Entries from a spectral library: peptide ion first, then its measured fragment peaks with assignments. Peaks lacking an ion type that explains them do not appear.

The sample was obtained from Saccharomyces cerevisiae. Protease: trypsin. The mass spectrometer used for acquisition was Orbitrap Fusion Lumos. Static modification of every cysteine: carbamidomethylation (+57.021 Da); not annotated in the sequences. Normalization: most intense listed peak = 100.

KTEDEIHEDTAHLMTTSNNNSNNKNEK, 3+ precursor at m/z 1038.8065
110.071   32 <Imm-H>
129.102   34 <y1-H2O>
390.198   37 <y3>
474.218   24 <b4>
518.292   21 <y4>
632.337   18 <y5>
694.807   19 <b12-H2O^2>
703.813   100 <b12^2>
716.346   32 <b6>
760.355   72 <b13^2>
760.855   73 <b13^2 13C>
825.876   34 <b14^2>
833.412   22 <y7>
853.408   24 <b7>
947.454   22 <y8>
982.448   23 <b8>
1027.462   48 <b18^2>
1032.803   26 <precursor-H2O^3>
1033.134   81 <precursor-NH3^3>
1061.500   21 <y9>
1097.473   34 <b9>
1175.545   20 <y10>
1191.522   19 <y21-NH3^2>
1200.037   35 <y21^2>
1200.536   62 <y21^2 13C>
1251.543   23 <b11-H2O>
1262.572   42 <y11>
1269.559   67 <b11>
1346.591   17 <y12-NH3>
1363.617   48 <y12>
1406.609   18 <b12>
1447.650   21 <y13-NH3>
1464.666   54 <y13>
1595.708   50 <y14>
Confidence: 99%

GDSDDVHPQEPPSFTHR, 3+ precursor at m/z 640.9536
110.071   27 <Imm-H>
145.061   17 <a2>
173.056   28 <b2>
175.072   8 <int DS-CO>
175.119   19 <y1>
203.066   8 <int DS>
226.119   12 <int PQ>
237.135   9 <int VH>
318.093   9 <int DSD>
352.161   10 <int DVH>
355.161   19 <int PQE>
372.693   20 <y6^2>
413.226   10 <y3>
421.220   69 <y7^2>
467.189   13 <b9-H2O^2>
492.221   8 <int HPQE>
560.295   16 <y4>
598.297   20 <y10^2>
647.327   37 <y5>
657.821   15 <y11-H2O^2>
666.827   14 <y11^2>
708.260   10 <b7-H2O>
716.363   8 <y12^2>
726.270   16 <b7>
744.380   100 <y6>
773.875   14 <y13^2>
831.387   16 <y14^2>
831.890   20 <y14^2 13C>
841.433   94 <y7>
874.905   41 <y15^2>
970.477   14 <y8>
1062.411   9 <b10-H2O>
1080.422   19 <b10>
1195.587   71 <y10>
Confidence: 99%

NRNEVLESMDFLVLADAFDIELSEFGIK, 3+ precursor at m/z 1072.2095
120.081   96 <Imm-F>
201.123   31 <int LS>
464.286   59 <y4>
594.769   39 <b10^2>
613.306   30 <b5>
680.360   61 <y6>
724.847   46 <b12^2>
726.389   33 <b6>
774.384   32 <b13^2>
793.446   40 <y7>
855.434   68 <b7>
922.492   53 <y8>
942.456   33 <b8>
1035.571   35 <y9>
1150.596   71 <y10>
1188.528   100 <b10>
1297.663   90 <y11>
1335.600   62 <b11>
1368.702   37 <y12>
1448.688   52 <b12>
1472.724   60 <y26^2>
1483.729   71 <y13>
1547.759   42 <b13>
1554.770   57 <y14>
1555.771   69 <y14 13C>
1660.830   30 <b14>
1667.843   35 <y15>
Confidence: 99%

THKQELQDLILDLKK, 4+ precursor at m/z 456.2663
129.102   38 <y1-H2O>
147.113   10 <y1>
194.650   12 <y3^2>
201.123   14 <int DL-CO>
229.118   10 <int DL>
239.114   15 <b2>
242.186   12 <int LK>
275.208   17 <y2>
308.705   12 <y5^2>
342.202   9 <int DLI>
388.292   25 <y3>
433.230   12 <b7^2>
481.738   12 <b8-H2O^2>
482.232   15 <b8-NH3^2>
490.743   100 <b8^2>
503.319   56 <y4>
538.281   9 <b9-H2O^2>
538.776   14 <b9-NH3^2>
547.286   44 <b9^2>
603.829   7 <b10^2>
616.403   91 <y5>
624.310   7 <b5>
729.488   19 <y6>
737.395   8 <b6>
865.453   6 <b7>
963.458   6 <b8-NH3>
980.481   11 <b8>
1093.564   7 <b9>
Confidence: 99%